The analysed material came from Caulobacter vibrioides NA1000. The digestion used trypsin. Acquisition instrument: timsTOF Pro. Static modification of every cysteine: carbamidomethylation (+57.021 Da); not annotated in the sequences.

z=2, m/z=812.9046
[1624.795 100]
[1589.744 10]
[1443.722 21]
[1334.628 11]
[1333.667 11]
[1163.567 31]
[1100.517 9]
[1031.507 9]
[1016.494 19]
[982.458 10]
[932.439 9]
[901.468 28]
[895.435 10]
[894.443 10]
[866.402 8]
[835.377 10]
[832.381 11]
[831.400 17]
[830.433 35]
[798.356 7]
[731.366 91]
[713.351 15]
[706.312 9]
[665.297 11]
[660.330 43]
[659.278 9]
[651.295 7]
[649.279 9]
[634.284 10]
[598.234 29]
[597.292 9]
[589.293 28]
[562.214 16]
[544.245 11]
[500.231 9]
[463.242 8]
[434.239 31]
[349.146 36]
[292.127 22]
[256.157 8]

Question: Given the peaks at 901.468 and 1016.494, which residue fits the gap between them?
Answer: That is a gap of 115.026, so it matches aspartate (D) (residue mass 115.027).

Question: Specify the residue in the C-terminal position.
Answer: R, arginine.

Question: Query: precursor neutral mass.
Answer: With 1.00728 as the proton mass, (m/z − 1.00728) × 2 = 1623.795 Da.

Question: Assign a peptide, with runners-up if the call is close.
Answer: YQGLFDAVAAGDLER
Conf.: 0.99

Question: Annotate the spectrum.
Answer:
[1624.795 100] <precursor>
[1589.744 10] <unassigned>
[1443.722 21] <y14-18>
[1334.628 11] <unassigned>
[1333.667 11] <y13>
[1163.567 31] <y11>
[1100.517 9] <unassigned>
[1031.507 9] <unassigned>
[1016.494 19] <y10>
[982.458 10] <unassigned>
[932.439 9] <unassigned>
[901.468 28] <y9>
[895.435 10] <unassigned>
[894.443 10] <b8>
[866.402 8] <unassigned>
[835.377 10] <unassigned>
[832.381 11] <unassigned>
[831.400 17] <unassigned>
[830.433 35] <y8>
[798.356 7] <unassigned>
[731.366 91] <y7>
[713.351 15] <y7-18>
[706.312 9] <b6-18>
[665.297 11] <unassigned>
[660.330 43] <y6>
[659.278 9] <unassigned>
[651.295 7] <unassigned>
[649.279 9] <unassigned>
[634.284 10] <unassigned>
[598.234 29] <unassigned>
[597.292 9] <unassigned>
[589.293 28] <y5>
[562.214 16] <unassigned>
[544.245 11] <unassigned>
[500.231 9] <y10-17^2+>
[463.242 8] <unassigned>
[434.239 31] <unassigned>
[349.146 36] <b3>
[292.127 22] <b2>
[256.157 8] <unassigned>